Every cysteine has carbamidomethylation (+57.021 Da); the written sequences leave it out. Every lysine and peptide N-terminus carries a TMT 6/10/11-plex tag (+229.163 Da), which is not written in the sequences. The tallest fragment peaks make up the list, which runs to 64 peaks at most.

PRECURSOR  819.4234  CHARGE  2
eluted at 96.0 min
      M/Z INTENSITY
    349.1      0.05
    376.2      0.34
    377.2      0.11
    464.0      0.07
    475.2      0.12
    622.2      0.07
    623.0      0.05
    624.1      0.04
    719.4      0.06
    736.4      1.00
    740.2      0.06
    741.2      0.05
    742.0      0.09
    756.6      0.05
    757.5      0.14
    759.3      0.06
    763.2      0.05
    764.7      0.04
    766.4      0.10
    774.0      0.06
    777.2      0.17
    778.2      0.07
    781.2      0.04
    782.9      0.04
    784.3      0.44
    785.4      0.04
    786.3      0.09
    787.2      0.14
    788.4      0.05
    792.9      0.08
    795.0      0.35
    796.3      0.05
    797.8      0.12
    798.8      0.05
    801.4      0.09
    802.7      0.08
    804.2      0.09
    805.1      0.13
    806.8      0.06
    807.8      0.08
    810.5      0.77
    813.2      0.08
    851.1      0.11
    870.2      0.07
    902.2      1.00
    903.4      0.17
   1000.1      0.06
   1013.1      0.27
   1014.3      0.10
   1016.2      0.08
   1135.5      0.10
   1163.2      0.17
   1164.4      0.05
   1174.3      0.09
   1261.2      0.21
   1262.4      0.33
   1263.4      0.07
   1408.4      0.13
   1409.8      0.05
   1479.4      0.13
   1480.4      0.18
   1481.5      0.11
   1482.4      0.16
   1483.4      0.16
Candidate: FSCYDNFVK
Chance of being right: 99%
Modifications: only the fixed ones
Elemental formula: C70[13C]8H114N14[15N]2O20S
Error: -0.2 ppm
Explained intensity: 50%
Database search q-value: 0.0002
From protein: Mitochondrial protein C2orf69 homolog (Q9D9H8)
Position in protein: 141-149
Taxon: Mus musculus
Neutral mass: 1636.832 Da
Residues the ladder does not order: C3-Y4
Identified fragments: 349.1 (a1) | 376.2 (y1) | 464.0 (b2) | 475.2 (y2) | 622.2 (y3) | 736.4 (y4) | 759.3 (a4) | 787.2 (b4) | 810.5 (prec-H2O^2) | 851.1 (y5) | 902.2 (b5) | 1016.2 (b6) | 1163.2 (b7) | 1164.4 (b7 isotope) | 1174.3 (y7) | 1261.2 (y8) | 1262.4 (b8) | 1263.4 (b8 isotope)

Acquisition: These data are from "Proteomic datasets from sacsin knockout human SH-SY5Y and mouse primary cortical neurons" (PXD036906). Sample organism: Mus musculus. Digested with trypsin. Fragmentation = CID. Fragments were measured at unit resolution, so match them within 0.5 m/z.